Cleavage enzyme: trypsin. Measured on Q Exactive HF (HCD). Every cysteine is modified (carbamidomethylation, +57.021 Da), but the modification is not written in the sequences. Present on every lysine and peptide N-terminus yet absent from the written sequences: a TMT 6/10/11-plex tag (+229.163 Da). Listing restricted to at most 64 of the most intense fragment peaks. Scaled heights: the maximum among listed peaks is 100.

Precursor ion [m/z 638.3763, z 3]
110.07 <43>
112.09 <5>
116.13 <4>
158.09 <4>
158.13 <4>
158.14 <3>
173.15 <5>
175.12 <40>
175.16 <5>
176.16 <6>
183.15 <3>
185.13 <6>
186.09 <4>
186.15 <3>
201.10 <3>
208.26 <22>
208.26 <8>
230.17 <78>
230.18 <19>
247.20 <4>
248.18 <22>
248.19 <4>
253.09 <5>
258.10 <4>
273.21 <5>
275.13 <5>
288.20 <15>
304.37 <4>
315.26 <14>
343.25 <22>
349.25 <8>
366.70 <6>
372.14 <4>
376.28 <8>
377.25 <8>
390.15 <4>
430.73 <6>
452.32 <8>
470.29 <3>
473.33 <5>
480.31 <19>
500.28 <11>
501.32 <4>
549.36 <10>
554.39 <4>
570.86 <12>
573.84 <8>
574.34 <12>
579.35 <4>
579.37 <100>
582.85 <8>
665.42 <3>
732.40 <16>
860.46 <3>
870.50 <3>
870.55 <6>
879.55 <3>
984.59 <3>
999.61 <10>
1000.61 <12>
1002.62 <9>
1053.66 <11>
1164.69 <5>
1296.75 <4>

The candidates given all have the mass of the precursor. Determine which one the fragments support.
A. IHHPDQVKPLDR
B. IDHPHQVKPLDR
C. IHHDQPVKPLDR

The answer is C. Per candidate, the matched b and y ions number 5 for A, 3 for B and 10 for C.

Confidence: 99%
Assigned peaks:
- 175.12: y1
- 500.28: y4
- 1053.66: y7
- 1296.75: y9
- 343.25: b1
- 480.31: b2
- 732.40: b4
- 366.70: b4++
- 860.46: b5
- 430.73: b5++
- 158.09: y1-NH3
- 470.29: y6-NH3++
- 1164.69: y8-NH3
- 582.85: y8-NH3++
- 315.26: a1
- 452.32: a2
- 390.15: int HHD
- 554.39: int PVK
- 879.55: int PVKPLD
- 110.07: imm. H
- 112.09: imm. R-NH3
- 230.17: intact tag